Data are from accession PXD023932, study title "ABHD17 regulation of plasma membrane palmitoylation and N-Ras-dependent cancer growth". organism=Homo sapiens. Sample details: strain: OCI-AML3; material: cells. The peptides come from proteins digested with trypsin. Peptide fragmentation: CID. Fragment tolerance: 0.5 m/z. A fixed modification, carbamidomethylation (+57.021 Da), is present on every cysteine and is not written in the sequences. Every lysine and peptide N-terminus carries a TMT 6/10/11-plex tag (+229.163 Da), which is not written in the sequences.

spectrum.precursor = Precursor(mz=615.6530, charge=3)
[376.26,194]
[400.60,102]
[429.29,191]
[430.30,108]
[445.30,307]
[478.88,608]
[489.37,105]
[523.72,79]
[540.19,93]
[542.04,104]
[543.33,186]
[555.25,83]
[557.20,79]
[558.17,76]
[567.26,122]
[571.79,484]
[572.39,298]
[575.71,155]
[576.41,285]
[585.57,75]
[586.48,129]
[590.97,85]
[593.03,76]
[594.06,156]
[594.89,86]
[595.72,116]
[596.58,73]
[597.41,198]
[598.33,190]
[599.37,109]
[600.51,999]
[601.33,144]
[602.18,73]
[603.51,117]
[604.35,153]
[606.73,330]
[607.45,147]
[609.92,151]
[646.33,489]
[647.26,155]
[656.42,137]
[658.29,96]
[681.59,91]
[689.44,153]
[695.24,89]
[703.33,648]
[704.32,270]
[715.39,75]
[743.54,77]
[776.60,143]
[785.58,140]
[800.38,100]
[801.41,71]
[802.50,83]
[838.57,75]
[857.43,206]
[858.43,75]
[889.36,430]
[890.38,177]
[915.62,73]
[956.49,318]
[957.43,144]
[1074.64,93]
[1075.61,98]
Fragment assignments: 646.33 y5; 703.33 y6 +G; 889.36 y7 +W; 445.30 y7++; 523.72 y9++ +GV; 557.20 b4; 800.38 b6 +GW; 857.43 b7 +G; 429.29 b7++; 956.49 b8 +V; 478.88 b8++; 571.79 b9++ +W; 600.51 b10++ +G; 785.58 b13++ +PSW; 609.92 p-H2O+++; 647.26 y5 isotope; 704.32 y6 isotope; 858.43 b7 isotope; 890.38 y7 isotope; 957.43 b8 isotope
ID: GAQAGWGVWGPSWTR - 0.90
Calculated monoisotopic mass: 1843.9321 Da
Error: +2.8 ppm
Intensity explained: 52%
Bonds covered: 7 of 14
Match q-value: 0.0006
Organism: Homo sapiens